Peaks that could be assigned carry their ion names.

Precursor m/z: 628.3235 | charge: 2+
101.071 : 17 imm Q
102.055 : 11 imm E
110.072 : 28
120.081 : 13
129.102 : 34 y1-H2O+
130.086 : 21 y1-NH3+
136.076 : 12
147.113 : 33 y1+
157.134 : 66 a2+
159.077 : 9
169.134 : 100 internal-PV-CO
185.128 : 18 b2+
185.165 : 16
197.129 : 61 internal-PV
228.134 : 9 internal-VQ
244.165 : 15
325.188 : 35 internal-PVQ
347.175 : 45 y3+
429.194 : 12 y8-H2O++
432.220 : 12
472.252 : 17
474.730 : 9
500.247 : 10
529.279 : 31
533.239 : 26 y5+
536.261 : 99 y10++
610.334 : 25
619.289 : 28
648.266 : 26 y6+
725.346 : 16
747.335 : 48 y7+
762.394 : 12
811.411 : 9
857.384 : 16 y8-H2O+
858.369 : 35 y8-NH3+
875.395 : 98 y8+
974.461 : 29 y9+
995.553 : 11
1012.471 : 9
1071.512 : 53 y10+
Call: AIPVQVDGEPCK (near certain)
PTMs: none | Chemical formula: C54H90N14O18S | Calculated monoisotopic mass: 1254.6278 Da | Error: +3.7 ppm | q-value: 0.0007 | Measured neutral mass: 1254.632 Da | Residues the ladder does not order: A1-I2, G8-E9, P10-C11

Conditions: The sample derives from Mus musculus. Conditions of this sample: strain: C57BL/10J; extract: SDS lysate, MED FASP LysC and trypsin digest. The digest was prepared with trypsin. The fragmentation method was HCD, and the measurements were made on Q Exactive HF.